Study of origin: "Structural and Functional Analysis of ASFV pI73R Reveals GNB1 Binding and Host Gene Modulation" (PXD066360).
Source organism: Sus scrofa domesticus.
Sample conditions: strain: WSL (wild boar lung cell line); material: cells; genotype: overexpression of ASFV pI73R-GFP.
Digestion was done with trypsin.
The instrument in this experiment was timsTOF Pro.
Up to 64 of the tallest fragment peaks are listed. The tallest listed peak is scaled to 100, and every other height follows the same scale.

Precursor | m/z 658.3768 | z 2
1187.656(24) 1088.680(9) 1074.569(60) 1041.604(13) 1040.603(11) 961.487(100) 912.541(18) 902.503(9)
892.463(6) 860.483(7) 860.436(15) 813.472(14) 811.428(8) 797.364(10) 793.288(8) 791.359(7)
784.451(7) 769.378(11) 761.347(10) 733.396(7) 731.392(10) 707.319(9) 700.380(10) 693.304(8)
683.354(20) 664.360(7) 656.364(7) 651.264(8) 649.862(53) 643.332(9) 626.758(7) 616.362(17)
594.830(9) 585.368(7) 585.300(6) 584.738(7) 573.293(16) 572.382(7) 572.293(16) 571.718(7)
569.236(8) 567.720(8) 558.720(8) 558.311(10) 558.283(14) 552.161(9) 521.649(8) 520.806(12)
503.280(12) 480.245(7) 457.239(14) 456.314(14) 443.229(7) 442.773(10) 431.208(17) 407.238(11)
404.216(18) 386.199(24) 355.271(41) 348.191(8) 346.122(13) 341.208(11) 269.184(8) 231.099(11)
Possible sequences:
- KLITEDLVQEK: 99%
Elemental formula: C58H102N14O20 | Precursor mass error: -0.3 ppm | Cleavages seen: 9 of 10 | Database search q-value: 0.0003 | Measured neutral mass: 1314.739 Da | Order not shown by the fragments: E10-K11
Fragment ions: 231.099: internal-TE; 346.122: internal-TED; 355.271: b3; 386.199: y3-H2O; 404.216: y3; 407.238: b7^2; 456.314: b4; 503.280: y4; 520.806: b9^2; 585.368: b5; 616.362: y5; 649.862: precursor-NH3^2; 683.354: b6-NH3; 700.380: b6; 731.392: y6; 813.472: b7; 860.436: y7; 912.541: b8; 961.487: y8; 1040.603: b9; 1041.604: b9 13C; 1074.569: y9; 1187.656: y10